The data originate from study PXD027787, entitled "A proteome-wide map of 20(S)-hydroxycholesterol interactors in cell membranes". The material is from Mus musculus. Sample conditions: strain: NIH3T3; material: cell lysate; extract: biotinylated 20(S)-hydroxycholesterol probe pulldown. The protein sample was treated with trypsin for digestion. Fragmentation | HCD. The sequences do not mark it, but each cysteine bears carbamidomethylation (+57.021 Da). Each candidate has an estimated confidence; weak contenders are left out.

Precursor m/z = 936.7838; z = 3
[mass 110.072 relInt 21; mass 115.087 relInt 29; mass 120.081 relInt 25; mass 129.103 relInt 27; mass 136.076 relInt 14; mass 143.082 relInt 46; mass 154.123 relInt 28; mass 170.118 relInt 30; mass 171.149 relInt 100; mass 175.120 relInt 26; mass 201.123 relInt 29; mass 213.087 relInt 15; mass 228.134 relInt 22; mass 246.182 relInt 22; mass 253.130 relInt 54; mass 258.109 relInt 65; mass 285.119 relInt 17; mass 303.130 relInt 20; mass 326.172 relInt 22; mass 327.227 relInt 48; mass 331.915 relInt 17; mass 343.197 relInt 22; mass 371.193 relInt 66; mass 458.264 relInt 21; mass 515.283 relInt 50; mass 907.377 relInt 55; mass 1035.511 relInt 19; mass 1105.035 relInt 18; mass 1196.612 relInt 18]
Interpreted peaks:
246.182  y2
458.264  y4
515.283  y5
1196.612  y11
143.082  b1
258.109  b2
371.193  b3
129.103  y1-H2O
115.087  a1
343.197  a3
326.172  internal PDI
110.072  H immonium
Peptide: [+43.0058]-VDLETPSLDVHM[+15.9949]ESPDINIEGPDVK 35%; alternatively none of these 65%
Precursor neutral mass: 2807.330 Da